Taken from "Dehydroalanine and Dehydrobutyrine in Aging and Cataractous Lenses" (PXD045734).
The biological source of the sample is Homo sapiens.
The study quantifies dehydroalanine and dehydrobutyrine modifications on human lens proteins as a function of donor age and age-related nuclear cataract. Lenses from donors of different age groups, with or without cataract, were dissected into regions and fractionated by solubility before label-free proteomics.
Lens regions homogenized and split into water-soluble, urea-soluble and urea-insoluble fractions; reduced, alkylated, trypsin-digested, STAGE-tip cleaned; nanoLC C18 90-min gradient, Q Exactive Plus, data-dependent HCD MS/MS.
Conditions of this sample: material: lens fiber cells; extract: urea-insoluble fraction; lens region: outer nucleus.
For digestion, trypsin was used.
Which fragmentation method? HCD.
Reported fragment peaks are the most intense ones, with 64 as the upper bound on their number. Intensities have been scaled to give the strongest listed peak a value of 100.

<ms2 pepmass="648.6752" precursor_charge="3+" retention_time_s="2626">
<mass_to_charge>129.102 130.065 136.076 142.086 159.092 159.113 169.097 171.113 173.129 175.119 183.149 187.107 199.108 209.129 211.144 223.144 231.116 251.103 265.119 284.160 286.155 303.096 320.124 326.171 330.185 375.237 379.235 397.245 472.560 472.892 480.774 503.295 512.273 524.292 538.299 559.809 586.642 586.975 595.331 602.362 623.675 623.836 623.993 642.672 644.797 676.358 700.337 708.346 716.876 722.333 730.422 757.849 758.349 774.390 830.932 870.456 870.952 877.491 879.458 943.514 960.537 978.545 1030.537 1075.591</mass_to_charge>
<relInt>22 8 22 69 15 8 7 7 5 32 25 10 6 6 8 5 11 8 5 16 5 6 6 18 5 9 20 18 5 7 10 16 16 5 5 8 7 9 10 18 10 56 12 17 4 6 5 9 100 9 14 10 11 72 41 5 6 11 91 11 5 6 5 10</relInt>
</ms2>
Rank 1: K(cm)PIDWGAASPAVQSFRR [moderate, 75%] or something else [very low, 25%]
Ions assigned: y1 (175.119); y8 (960.537); y8^2 (480.774); y9^2 (524.292); y10^2 (559.809); y11^2 (595.331); y12^2 (623.836); y13^2 (716.876); y14^2 (774.390); y15^2 (830.932); y16^2 (879.458); y16^3 (586.642); b2 (284.160); b3 (397.245); b4 (512.273); y5-17 (676.358); y8-17 (943.514); y9-17 (1030.537); y16-18^2 (870.456); y16-17^2 (870.952); b3-18 (379.235); a1 (159.113); p-18^3 (642.672); int(PA) (169.097); int(AV) (171.113); int(PI-28) (183.149); int(PI) (211.144); int(PID) (326.171); immonium W (159.092); y16^3 13C (586.975)